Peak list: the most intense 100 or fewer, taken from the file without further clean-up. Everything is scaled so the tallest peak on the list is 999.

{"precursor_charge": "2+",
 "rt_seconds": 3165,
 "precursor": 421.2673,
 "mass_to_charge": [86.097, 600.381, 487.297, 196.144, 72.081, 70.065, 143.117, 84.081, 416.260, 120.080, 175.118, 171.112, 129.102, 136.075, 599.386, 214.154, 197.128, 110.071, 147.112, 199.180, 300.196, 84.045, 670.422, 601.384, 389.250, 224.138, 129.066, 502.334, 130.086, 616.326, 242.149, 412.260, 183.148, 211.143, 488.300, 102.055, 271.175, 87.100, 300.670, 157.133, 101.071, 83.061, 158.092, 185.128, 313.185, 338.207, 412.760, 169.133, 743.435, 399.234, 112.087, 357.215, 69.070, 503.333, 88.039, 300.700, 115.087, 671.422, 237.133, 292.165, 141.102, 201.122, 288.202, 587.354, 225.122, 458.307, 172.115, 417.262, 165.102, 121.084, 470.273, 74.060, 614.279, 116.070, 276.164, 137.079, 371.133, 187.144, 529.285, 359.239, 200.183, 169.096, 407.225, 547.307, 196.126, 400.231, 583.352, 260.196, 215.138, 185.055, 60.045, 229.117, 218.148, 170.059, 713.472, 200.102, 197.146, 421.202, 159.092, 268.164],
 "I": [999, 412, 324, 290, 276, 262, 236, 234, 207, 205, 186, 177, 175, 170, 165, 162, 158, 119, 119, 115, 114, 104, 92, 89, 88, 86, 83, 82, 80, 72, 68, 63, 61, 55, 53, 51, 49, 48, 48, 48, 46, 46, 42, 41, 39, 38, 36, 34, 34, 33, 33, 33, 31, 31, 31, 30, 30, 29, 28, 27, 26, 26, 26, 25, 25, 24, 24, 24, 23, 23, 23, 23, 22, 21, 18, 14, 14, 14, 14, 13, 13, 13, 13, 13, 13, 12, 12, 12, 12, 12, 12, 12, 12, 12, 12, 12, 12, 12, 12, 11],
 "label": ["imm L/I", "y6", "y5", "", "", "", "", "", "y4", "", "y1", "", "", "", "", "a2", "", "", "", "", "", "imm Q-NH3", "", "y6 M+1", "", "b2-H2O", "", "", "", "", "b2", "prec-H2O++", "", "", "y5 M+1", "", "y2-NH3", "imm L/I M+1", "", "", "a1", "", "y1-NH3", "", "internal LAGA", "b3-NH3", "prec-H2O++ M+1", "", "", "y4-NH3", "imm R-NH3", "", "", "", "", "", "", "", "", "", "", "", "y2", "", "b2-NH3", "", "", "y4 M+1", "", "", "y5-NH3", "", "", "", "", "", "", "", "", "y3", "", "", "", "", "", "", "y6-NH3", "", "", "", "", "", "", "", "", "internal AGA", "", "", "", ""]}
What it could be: {"QILAGALR": 0.98}
Molecular formula: C37H68N12O10
Calculated mass: 840.5181 Da
Precursor mass error: +2.3 ppm
Cleavages seen: 6 of 7
Observed mass: 840.520 Da
Order not fixed by the main ion series: Q1-I2

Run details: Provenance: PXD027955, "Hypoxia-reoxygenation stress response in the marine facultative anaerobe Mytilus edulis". Organism of origin: Mytilus edulis. Digestive gland mitochondria; Pro-Q Diamond phosphoprotein enrichment; short SDS-PAGE, in-gel reduction, alkylation, trypsin digestion, StageTip cleanup; nano-LC reversed phase ESI-MS/MS on Q Exactive Plus, label-free. Conditions of this sample: material: digestive gland mitochondria; extract: phosphoprotein enrichment; treatment: hypoxia-reoxygenation (10 min anoxia, 15 min reoxygenation). Proteins were digested with trypsin.